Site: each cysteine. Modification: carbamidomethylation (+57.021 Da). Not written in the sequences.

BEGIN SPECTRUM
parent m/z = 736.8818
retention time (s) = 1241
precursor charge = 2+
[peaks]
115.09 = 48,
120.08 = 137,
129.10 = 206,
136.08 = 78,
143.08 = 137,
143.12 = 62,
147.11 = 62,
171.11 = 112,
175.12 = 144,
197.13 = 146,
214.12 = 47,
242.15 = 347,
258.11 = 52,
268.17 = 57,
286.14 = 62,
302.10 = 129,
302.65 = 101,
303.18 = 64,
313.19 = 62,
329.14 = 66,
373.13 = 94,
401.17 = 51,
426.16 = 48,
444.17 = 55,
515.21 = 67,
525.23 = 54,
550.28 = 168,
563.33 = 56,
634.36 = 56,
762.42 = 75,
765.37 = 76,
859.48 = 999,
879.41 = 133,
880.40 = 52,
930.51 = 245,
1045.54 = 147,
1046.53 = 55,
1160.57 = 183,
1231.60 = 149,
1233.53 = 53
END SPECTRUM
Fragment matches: 175.12 (y1 +R), 303.18 (y3 +GA), 563.33 (y5 +FL), 634.36 (y6 +A), 762.42 (y8 +GA), 859.48 (y9 +P), 930.51 (y10 +A), 1045.54 (y11 +D), 1160.57 (y12 +D), 1231.60 (y13 +A), 143.08 (b2 +AA), 242.15 (b3 +V), 313.19 (b4 +A), 525.23 (b6-H2O), 115.09 (a2), 143.12 (internal AV-CO), 171.11 (internal AV), 286.14 (internal VAD), 302.10 (internal ADD), 373.13 (internal ADDA), 401.17 (internal VADD), 120.08 (imm(F))
First choice: AAVADDAPGAAFLGAR [secure]
Cleavages seen: 11 of 15
Protein: galactinol--sucrose galactosyltransferase (LOC100840285, A0A2K2CH03)
Protein's organism: Brachypodium distachyon
Neutral mass: 1471.749 Da
Order taken from the database: G9-A10, F12-L13, G14-A15

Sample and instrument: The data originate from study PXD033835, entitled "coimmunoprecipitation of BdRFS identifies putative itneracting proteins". The material is from Brachypodium distachyon. Sample details: material: leaf; health: healthy; extract: co-immunoprecipitation eluate, in-gel trypsin digest. Enzyme used for proteolysis: trypsin. Tandem mass spectra were obtained on Q Exactive HF by means of HCD fragmentation.